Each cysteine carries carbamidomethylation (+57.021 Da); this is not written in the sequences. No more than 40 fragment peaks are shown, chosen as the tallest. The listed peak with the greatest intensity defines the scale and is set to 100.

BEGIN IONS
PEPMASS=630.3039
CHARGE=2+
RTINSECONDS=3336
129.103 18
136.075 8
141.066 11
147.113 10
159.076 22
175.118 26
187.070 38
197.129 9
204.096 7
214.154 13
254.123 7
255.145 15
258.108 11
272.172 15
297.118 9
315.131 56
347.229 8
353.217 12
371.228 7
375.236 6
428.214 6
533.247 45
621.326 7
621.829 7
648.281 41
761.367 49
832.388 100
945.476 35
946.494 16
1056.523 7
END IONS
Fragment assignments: a2 (159.08), y1 (175.12), b2 (187.07), y2-NH3 (255.15), internal EQ (258.11), y2 (272.17), b3-H2O (297.12), b3 (315.13), b4 (428.21), y4 (533.25), y5 (648.28), y6 (761.37), y7 (832.39), y8 (945.48), y9-NH3 (1056.52)
Putative IDs:
  GEQIALDCTPR (confidence 99%)
Monoisotopic mass: 1258.5976 Da; Mass error: -3.4 ppm; Explained intensity: 76%; Bonds covered: 8 of 10; Organism: Rattus norvegicus; Neutral mass: 1258.593 Da; Stretches of unproven order: G1-E2, C8-T9

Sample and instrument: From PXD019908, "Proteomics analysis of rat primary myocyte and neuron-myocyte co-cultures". The analysed material came from Rattus norvegicus. Enzyme: trypsin. Data were collected on Q Exactive.